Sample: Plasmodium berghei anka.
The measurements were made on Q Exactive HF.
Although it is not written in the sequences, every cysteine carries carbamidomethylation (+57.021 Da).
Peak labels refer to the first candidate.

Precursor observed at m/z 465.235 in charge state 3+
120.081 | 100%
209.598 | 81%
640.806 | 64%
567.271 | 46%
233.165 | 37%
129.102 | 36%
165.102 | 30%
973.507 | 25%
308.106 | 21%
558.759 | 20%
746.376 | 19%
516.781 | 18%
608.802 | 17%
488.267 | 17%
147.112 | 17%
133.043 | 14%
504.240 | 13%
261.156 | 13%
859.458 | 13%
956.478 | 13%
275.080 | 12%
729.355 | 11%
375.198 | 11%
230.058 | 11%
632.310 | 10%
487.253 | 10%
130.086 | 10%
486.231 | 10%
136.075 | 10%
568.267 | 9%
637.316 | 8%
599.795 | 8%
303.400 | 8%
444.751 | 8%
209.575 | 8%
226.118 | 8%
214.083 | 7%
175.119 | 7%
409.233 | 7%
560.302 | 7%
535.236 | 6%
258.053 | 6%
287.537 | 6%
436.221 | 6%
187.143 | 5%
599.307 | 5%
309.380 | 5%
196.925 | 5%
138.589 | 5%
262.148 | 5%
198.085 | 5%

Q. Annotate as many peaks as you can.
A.
  120.081 immonium F
  129.102 y1-H2O
  130.086 y1-NH3
  133.043 immonium C(cam)
  147.112 y1
  233.165 a2
  261.156 b2
  275.080 internal CN
  308.106 internal FC
  375.198 y3
  486.231 y4-H2O
  487.253 y8++
  504.240 y4
  535.236 b4
  558.759 b9-NH3++
  567.271 b9++
  640.806 y10++
  729.355 y6-NH3
  746.376 y6
  859.458 y7
  956.478 y8-NH3
  973.507 y8

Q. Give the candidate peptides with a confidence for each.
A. IFCNLNKENNK, 0.99

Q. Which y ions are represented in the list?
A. y1, y3, y4, y6, y7, y8 and y10.

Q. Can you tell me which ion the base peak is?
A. The peak at m/z 120.081 is assigned to immonium F, which represents the immonium ion of phenylalanine.